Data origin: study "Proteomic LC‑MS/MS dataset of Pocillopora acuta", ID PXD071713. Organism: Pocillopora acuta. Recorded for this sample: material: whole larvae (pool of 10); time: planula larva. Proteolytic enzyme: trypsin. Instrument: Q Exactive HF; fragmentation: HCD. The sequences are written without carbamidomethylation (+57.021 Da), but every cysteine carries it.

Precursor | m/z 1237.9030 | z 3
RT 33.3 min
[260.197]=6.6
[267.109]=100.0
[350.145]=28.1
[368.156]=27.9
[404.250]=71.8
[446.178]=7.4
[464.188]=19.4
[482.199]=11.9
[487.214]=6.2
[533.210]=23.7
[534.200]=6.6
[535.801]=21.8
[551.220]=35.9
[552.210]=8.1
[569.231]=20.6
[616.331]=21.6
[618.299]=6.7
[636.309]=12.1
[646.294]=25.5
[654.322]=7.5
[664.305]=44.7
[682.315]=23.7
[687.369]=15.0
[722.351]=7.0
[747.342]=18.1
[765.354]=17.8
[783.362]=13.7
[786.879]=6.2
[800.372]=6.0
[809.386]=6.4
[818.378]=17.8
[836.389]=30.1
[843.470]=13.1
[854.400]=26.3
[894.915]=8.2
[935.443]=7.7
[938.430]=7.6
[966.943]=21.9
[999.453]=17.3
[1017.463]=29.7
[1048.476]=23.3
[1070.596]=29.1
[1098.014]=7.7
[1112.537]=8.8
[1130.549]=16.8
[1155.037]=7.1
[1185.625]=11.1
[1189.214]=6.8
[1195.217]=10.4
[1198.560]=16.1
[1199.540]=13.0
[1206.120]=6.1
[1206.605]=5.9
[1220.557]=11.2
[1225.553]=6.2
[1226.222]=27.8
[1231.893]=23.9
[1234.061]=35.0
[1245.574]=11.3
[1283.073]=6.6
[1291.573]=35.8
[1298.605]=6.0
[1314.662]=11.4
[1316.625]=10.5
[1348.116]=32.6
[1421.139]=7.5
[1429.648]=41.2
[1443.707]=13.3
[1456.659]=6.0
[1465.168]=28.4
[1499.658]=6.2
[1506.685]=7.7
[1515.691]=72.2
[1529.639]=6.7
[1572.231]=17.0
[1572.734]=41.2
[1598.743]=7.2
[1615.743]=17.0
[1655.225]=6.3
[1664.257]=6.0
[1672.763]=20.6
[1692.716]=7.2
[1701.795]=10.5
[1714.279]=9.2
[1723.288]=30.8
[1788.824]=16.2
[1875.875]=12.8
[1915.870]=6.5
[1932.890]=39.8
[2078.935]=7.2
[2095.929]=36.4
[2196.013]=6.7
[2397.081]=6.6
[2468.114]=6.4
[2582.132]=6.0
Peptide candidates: unidentified
Observed mass: 3710.687 Da